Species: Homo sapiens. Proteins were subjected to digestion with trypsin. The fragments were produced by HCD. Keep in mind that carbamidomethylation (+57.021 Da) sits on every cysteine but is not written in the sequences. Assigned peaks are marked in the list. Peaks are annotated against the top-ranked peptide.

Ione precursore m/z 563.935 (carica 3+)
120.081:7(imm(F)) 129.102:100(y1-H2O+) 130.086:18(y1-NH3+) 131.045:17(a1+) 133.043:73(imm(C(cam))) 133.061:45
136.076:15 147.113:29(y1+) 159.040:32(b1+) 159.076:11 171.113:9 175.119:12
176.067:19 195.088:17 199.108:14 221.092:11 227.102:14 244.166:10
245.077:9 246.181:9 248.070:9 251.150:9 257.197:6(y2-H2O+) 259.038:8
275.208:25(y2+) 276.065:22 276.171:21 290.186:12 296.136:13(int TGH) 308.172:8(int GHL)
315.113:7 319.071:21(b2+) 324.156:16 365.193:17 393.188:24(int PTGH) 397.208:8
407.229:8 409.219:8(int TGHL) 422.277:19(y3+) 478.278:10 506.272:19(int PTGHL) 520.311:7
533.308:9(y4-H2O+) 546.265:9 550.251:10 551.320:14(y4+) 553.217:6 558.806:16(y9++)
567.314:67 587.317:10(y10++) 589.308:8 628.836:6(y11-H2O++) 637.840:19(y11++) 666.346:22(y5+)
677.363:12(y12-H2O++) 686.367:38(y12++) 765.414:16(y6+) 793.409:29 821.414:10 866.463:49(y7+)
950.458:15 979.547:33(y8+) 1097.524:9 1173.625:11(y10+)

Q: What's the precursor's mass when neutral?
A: The value is 1688.783 Da, the product of (m/z − 1.00728) and 3.

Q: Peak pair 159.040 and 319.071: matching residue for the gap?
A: A residue mass of 160.031, that of cysteine (C) with carbamidomethylation, matches the observed gap of 160.031.

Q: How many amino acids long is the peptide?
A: 14 residues in total.

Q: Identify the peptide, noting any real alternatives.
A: [+43.0058]-DCPTGHLTVDEFKK
Confidence: 99%

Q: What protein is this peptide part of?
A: Hippocalcin-like protein 1 (HPCAL1, P37235), residues 37 to 50.